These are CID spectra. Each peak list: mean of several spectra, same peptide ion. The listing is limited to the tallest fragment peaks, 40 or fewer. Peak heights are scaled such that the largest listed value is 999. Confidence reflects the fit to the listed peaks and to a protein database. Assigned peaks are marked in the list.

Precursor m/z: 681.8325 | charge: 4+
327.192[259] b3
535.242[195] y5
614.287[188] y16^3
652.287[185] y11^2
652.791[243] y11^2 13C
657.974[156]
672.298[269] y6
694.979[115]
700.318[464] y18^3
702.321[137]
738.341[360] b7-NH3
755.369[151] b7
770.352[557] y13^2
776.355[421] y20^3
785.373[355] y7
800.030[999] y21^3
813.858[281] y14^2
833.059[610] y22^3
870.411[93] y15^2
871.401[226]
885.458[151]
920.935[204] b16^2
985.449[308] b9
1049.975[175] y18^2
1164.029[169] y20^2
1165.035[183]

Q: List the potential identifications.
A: LNVADIEETLSHVC[Carbamidomethyl]QMVLHDSSAR
Assignment confidence: almost certain, 99%